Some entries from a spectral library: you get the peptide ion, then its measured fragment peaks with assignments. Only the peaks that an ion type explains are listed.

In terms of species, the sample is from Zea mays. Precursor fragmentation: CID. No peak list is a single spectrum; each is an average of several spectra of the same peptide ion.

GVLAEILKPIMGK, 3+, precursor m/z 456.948
201.083 4 int. AE
204.130 8 y2
317.155 3 y3-H2O
335.168 26 y3
342.182 4 int. PIM
399.199 6 int. PIMG
448.252 9 y4
450.286 11 y8²⁺
470.273 10 int. KPIM
505.801 5 y9-H2O²⁺
514.804 15 y9²⁺
545.303 100 y5
550.322 16 y10²⁺
606.865 13 y11²⁺
656.393 7 y12²⁺
673.396 58 y6
786.479 67 y7
899.563 27 y8
1010.593 6 y9-H2O
1028.606 13 y9
1099.638 10 y10
Est. probability: 0.99

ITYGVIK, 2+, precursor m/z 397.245
260.190 21 y2
416.280 18 y4
417.290 7 y4 iso1
516.277 9 b5-H2O
579.340 77 y5
629.385 5 b6-H2O
662.373 9 y6-H2O
680.387 100 y6
Est. probability: 0.98

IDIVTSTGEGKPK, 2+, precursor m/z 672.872
229.113 10 b2
244.158 6 y2
314.201 6 a3
342.194 32 b3
413.264 6 a4
429.279 7 y4
441.265 9 b4
502.270 6 y10²⁺
524.294 5 b5-H2O
542.312 13 b5
558.808 8 y11²⁺
559.303 10 y11²⁺ iso1
607.321 5 y12-H2O²⁺
615.338 19 y6
616.318 17 y12²⁺
664.356 5 parent-NH3²⁺
716.381 23 y7
785.397 4 y8-H2O
803.411 56 y8
886.445 8 y9-H2O
887.454 8 y9-H2O iso1
904.462 100 y9
1003.526 47 y10
1116.606 11 y11
1231.628 5 y12
Est. probability: 0.99